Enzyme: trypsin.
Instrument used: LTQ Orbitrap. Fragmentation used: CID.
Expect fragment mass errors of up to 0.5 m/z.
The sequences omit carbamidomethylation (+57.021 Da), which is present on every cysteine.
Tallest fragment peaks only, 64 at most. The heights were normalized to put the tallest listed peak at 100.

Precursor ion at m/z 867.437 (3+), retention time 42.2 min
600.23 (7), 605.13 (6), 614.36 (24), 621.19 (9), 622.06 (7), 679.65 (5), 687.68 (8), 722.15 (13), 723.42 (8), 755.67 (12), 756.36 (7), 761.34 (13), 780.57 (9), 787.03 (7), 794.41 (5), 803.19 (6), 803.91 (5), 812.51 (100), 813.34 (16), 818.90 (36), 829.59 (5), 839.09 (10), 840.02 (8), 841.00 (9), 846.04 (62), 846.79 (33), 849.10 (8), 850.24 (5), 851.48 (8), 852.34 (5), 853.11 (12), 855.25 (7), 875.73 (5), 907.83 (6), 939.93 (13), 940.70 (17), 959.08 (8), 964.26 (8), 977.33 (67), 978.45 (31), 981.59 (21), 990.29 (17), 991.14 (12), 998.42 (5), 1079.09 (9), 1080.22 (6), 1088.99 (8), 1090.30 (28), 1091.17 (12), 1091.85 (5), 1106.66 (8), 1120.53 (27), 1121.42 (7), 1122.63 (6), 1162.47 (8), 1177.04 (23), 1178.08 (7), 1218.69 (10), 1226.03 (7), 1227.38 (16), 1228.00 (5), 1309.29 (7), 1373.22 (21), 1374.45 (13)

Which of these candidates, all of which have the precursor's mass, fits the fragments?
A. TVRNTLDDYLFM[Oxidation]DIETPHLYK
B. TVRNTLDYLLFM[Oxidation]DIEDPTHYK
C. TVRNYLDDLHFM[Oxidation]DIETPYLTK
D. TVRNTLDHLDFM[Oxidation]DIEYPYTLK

Answer: C, TVRNYLDDLHFM[Oxidation]DIETPYLTK. Matched b and y ion counts: 2 for A, 3 for B, 21 for C and 5 for D.

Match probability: 0.99
Explained peaks: y5 at 621.19, y6 at 722.15, y7 at 851.48, y8 at 964.26, y12++ at 755.67, y13++ at 812.51, b8 at 977.33, b9 at 1090.30, b10++ at 614.36, b12++ at 761.34, b13++ at 818.90, b15++ at 939.93, b16++ at 990.29, b18++ at 1120.53, b19++ at 1177.04, b11++ or y11++ at 687.68, b10 or b20++ at 1227.38, y7 iso1 at 852.34, b8 iso1 at 978.45, b9 iso1 at 1091.17